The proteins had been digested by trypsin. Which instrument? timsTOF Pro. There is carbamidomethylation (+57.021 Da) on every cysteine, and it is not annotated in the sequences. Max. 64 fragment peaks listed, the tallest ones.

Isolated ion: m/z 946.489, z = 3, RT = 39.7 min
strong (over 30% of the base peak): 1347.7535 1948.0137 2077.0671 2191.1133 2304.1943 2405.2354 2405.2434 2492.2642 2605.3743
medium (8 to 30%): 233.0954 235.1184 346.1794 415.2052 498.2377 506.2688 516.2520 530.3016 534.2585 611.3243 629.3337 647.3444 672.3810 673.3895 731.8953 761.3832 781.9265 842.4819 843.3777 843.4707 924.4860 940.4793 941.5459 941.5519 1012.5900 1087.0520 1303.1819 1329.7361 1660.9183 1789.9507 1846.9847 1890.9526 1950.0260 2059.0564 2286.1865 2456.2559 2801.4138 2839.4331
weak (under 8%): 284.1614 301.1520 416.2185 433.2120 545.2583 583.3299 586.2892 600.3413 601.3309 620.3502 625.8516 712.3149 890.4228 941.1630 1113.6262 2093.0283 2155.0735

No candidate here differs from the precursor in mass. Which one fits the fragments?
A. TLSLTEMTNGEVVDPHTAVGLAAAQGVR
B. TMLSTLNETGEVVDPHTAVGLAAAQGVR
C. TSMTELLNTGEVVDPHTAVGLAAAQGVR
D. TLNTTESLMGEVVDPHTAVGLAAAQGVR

B. The matched b and y ions number 13 for A, 27 for B, 15 for C and 13 for D.

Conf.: 0.99
Peak labels: b2 at 233.0954, int(PH) at 235.1184, b3 at 346.1794, b4-H2O at 415.2052, b4 at 433.2120, int(PHTAV) at 506.2688, b5-H2O at 516.2520, y5 at 530.3016, b5 at 534.2585, y13++ at 625.8516, b6-H2O at 629.3337, b6 at 647.3444, y7 at 672.3810, y15++ at 731.8953, b7 at 761.3832, y9 at 842.4819, b8 at 890.4228, precursor-H2O+++ at 940.4793, y10 at 941.5519, y11 at 1012.5900, y22-H2O++ at 1087.0520, y12 at 1113.6262, y26++ at 1303.1819, y14-H2O at 1329.7361, y14 at 1347.7535, y17 at 1660.9183, y18 at 1789.9507, y19 at 1846.9847, y20 at 1948.0137, y21-H2O at 2059.0564, y21 at 2077.0671, y22 at 2191.1133, y23-H2O at 2286.1865, y23 at 2304.1943, y24 at 2405.2434, y25 at 2492.2642, y26 at 2605.3743